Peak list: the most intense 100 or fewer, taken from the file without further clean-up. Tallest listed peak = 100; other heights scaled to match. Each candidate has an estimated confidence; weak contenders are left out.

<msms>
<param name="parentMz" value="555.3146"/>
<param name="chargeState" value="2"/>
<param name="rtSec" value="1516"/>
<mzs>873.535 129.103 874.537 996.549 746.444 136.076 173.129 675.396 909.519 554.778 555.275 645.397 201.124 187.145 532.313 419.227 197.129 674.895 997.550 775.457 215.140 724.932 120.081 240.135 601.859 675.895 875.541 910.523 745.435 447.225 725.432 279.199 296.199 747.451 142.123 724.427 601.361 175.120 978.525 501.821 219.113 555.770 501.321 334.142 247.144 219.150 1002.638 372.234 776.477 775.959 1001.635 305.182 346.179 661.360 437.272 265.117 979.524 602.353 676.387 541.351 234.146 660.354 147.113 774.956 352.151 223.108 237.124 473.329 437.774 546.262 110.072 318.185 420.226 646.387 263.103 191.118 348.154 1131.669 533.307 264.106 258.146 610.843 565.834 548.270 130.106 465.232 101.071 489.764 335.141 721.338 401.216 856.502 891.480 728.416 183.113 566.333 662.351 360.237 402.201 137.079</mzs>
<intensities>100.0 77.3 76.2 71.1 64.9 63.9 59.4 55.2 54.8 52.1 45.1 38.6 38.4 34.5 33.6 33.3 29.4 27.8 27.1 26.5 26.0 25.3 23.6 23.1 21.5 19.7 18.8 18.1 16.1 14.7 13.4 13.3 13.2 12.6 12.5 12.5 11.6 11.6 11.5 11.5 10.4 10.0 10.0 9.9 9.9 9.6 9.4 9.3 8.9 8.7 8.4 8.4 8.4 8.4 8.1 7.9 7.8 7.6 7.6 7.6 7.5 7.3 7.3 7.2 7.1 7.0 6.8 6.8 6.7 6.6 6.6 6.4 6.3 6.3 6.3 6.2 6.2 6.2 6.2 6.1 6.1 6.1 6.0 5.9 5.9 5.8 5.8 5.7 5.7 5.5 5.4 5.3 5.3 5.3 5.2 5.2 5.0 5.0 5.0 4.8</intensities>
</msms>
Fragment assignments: 129.103 y1-H2O, 130.106 y1-H2O iso1, 136.076 imm. Y, 137.079 imm. Y iso1, 147.113 y1, 173.129 a2, 183.113 b2-H2O, 201.124 b2, 234.146 y2, 258.146 y5-NH3++, 305.182 y3, 334.142 SYT-H2O internal, 346.179 b3-H2O, 352.151 SYT internal, 401.216 y4-H2O, 402.201 y4-NH3, 419.227 y4, 447.225 b4-H2O, 465.232 b4, 489.764 y9-H2O++, 532.313 y5, 645.397 y6, 746.444 y7, 747.451 y7 iso1, 978.525 y9-H2O, 979.524 y9-H2O iso1, 996.549 y9, 997.550 y9 iso1
Peptide call: ISYTLLNASK - very high
PTMs: none
Formula: C50H84N12O16
Monoisotopic mass: 1108.6128 Da
Error: +1.6 ppm
Intensity explained: 37%
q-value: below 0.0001
Source protein: Conserved hypothetical archaeal protein (MMP1052, Q6LYD9)
Taxon: Methanococcus maripaludis
Precursor neutral mass: 1108.615 Da
Order not fixed by the main ion series: none
Likely also present: ITVFAEKPGFVIGRK, 3+, precursor 554.67. Ions: 215.140 b2, 360.237 y3, 661.360 b6, 776.477 y7, 873.535 y8, 1001.635 y9

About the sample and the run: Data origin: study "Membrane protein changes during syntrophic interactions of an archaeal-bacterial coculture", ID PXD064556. Species in the dataset: Nitratidesulfovibrio vulgaris str. Hildenborough and Methanococcus maripaludis S2. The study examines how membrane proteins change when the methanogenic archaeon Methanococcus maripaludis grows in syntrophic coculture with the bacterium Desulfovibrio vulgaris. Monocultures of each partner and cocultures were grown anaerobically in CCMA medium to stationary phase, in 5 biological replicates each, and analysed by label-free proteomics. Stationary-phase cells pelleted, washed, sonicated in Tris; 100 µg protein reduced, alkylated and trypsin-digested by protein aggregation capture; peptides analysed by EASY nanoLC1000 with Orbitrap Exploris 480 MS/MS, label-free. Recorded for this sample: material: whole cells; medium: CCMA medium, anaerobic, 37 °C; time: stationary phase. The digestion used trypsin. Instrument: Orbitrap Exploris 480 (fragmentation by HCD).